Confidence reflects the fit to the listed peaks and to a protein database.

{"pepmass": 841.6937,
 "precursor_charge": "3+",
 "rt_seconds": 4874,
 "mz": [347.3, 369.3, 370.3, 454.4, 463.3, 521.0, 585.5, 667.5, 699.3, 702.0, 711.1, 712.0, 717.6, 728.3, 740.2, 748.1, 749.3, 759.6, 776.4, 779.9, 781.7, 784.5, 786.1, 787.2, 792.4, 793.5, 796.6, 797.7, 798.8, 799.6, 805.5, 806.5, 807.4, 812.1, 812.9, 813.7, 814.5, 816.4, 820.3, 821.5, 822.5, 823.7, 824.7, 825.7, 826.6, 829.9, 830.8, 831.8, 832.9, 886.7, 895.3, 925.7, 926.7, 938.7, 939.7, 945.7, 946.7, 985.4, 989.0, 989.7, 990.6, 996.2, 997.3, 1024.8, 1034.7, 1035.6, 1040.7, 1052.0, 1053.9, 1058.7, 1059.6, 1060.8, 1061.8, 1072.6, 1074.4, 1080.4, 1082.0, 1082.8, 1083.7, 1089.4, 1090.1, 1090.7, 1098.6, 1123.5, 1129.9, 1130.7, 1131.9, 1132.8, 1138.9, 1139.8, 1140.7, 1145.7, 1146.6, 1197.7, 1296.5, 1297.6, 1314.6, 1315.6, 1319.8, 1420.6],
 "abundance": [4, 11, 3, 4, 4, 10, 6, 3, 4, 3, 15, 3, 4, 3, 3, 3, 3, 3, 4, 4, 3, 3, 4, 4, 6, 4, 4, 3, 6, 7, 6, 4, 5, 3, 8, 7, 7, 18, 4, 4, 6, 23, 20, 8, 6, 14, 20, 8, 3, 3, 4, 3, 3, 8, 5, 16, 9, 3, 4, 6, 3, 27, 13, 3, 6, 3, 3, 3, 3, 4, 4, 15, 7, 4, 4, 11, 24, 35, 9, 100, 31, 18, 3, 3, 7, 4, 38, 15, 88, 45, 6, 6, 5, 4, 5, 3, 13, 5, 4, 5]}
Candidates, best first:
1. SC[Carbamidomethyl]VGETTESTQC[Propionamide]EDEELEHLR [0.70]
Fragment assignments: y18++ at 1089.4; y19++ at 1138.9; y16++ at 996.2; y13++ at 830.8; y15++ at 945.7; y17++ at 1060.8; y18-H2O++ or y18-NH3++ at 1080.4; y8++ at 521.0; y20+++ at 812.9; b3 at 347.3; y5 at 667.5

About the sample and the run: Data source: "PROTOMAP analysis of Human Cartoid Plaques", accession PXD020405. The sample under study is from Homo sapiens. Sample details: material: carotid atherosclerotic plaque tissue; clinical group: carotid atherosclerosis; method: SDS-PAGE in-gel tryptic digest, label-free LC-MS/MS; fraction: gel band 5. Digested with trypsin. For these spectra the fragmentation method was CID. Fragment masses are of low resolution, good to about 0.5 m/z.